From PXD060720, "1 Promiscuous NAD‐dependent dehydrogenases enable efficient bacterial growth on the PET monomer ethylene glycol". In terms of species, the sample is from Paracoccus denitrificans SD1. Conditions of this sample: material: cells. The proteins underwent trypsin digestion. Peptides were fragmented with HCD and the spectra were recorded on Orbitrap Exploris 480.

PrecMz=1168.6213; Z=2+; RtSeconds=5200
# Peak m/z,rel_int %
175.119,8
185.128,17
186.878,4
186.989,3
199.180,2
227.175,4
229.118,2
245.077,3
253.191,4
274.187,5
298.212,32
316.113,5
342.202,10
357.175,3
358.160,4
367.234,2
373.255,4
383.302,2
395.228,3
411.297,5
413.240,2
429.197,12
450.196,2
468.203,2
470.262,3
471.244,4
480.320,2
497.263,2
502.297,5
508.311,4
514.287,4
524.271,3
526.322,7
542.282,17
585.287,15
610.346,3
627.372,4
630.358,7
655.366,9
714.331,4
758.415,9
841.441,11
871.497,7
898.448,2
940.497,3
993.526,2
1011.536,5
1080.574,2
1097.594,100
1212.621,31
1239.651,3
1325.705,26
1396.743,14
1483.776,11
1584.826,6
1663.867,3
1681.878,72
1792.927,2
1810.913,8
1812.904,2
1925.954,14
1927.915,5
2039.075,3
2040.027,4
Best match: ALLLDEPTSALDPELQQEVVR
Est. probability: 99%
Modified residues: none
Molecular formula: C102H170N26O36
Error: +0.4 ppm
Explained intensity: 84%
Organism: Paracoccus denitrificans
Precursor neutral mass: 2335.228 Da
Explained peaks:
1097.594,y9
1681.878,y15
298.212,b3
1212.621,y10
1325.705,y11
185.128,b2
585.287,int(PTSALD)
1925.954,y17
1396.743,y12
1483.776,y13
841.441,y15 2+
342.202,int(LLD)
758.415,y6
655.366,b6
1810.913,y16
175.119,y1
526.322,b5
871.497,y7
630.358,y5
1584.826,y14
274.187,y2
1011.536,b10
502.297,y4
411.297,b4
627.372,a6
227.175,int(LL)
471.244,int(LLDE)
508.311,b5-H2O
373.255,y3
358.160,int(LDE)
357.175,int(QEV)
1663.867,y15-H2O
245.077,int(DE)
1239.651,b12
470.262,int(PTSAL)
940.497,b9
199.180,int(LL-CO)
383.302,a4
993.526,b10-H2O
229.118,int(LD)
1080.574,y9-NH3